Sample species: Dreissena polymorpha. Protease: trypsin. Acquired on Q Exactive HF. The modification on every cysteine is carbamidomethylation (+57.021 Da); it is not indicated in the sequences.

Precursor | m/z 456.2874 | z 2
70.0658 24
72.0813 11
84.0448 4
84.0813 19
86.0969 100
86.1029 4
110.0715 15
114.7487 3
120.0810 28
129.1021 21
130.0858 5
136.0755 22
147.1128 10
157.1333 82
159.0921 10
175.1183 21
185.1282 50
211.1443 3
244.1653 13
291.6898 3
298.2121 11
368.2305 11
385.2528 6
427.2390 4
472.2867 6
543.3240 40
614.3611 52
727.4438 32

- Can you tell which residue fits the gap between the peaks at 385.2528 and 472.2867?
  For a gap of 87.0339, the match is serine (S), with residue mass 87.0320.

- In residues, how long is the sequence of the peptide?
  9 residues in total.

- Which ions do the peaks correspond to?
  {"70.0658": "imm P", "86.0969": "imm L/I", "157.1333": "a_2", "175.1183": "y_1", "185.1282": "b_2", "211.1443": "internal PL", "298.2121": "b_3", "368.2305": "y_3-NH3", "385.2528": "y_3", "472.2867": "y_4", "543.3240": "y_5", "614.3611": "y_6", "727.4438": "y_7"}

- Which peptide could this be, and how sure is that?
  1. AILAASPLR (very strong)